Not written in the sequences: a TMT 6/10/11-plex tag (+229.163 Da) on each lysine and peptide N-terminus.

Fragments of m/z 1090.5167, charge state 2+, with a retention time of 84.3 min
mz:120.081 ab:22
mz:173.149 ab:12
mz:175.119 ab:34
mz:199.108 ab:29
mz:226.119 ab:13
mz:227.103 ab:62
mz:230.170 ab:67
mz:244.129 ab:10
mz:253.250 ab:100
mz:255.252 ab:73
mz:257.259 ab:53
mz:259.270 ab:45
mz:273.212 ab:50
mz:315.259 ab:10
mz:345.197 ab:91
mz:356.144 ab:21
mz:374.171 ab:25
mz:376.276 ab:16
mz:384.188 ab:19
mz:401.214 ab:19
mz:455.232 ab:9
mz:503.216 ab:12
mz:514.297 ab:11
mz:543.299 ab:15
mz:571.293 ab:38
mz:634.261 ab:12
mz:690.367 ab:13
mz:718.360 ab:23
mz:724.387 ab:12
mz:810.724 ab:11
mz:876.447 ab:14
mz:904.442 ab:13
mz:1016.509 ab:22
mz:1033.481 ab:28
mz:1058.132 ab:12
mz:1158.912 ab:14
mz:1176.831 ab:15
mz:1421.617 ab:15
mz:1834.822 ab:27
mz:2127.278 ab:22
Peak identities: [(345.197, "b1"), (230.170, "intact tag"), (571.293, "b3"), (175.119, "y1"), (1033.481, "b6"), (374.171, "internal PEF"), (718.360, "b4"), (1016.509, "y8"), (120.081, "F immonium"), (356.144, "internal PEE"), (401.214, "y3"), (384.188, "y3-NH3"), (543.299, "a3"), (876.447, "a5"), (690.367, "a4"), (904.442, "b5"), (503.216, "internal PEEF"), (514.297, "y4")]
Leading candidate: DPEFWEMPEEFLPER, very strong, 99%
Calculated monoisotopic mass: 2179.0135 Da; Precursor error: +2.5 ppm; Share of listed intensity explained: 44%; Protein: Cytochrome P450 71A1 (KIW84_053466, A0A9D4WSV0); Position in protein: 339-353

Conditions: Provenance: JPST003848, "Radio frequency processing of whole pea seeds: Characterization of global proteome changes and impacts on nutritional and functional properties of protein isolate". Sample organism: Lathyrus oleraceus subsp. oleraceus. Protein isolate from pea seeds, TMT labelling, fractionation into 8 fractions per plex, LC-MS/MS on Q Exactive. Conditions of this sample: material: seed protein isolate. The proteins were cleaved with trypsin. Data were collected on Q Exactive.